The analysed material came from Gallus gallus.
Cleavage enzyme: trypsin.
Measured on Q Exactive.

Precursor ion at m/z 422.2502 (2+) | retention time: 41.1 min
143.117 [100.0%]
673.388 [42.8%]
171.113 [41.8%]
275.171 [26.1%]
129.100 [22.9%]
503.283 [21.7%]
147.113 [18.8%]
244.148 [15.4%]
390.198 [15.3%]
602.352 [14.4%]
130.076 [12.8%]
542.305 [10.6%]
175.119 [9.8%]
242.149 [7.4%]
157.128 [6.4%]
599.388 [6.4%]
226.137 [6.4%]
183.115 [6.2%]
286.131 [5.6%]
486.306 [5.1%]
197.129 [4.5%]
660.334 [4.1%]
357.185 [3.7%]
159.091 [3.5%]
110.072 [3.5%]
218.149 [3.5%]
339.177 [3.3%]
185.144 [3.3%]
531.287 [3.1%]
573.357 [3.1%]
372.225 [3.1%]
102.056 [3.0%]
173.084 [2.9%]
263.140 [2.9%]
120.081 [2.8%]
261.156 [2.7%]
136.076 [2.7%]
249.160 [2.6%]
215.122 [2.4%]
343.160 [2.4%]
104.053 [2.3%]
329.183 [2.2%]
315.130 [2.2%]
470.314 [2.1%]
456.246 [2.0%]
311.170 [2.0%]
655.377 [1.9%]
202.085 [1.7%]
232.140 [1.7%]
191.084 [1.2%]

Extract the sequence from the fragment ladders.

With a charge of 2+, the precursor at m/z 422.2502 amounts to 842.486 Da as a neutral molecule.

The y ions, taken from the C-terminus, build up from water plus a proton (19.018):
y1 147.113: +128.095 = K
y2 218.149: +71.036 = A
y3 275.171: +57.022 = G
y4 390.198: +115.027 = D
y5 503.283: +113.085 = L/I
y6 602.352: +99.069 = V
y7 673.388: +71.036 = A
Gap between the last y ion and the whole peptide (MH+): 170.11 = a gap that fits A + V, or G + L/I (order open)

The b ladder begins at 1.007 (a proton) and is read from the N-terminus:
b2 171.113: +170.106 = a gap that fits A + V, or G + L/I (order open)
b3 242.149: +71.036 = A

These singly charged ions give only part of the sequence: {170.106}AVLDGAK. L = Leu or Ile.

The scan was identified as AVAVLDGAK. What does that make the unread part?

170.106 Da is AV, whose residues add up to 170.106.
The peptide's calculated mass is 842.486 Da.

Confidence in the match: 99%
Peak annotations: {"a2": 143.12, "y7": 673.39, "b2": 171.11, "y3": 275.17, "y5": 503.28, "y1": 147.11, "y4": 390.20, "y6": 602.35, "b3": 242.15, "y2": 218.15, "y7-H2O": 655.38}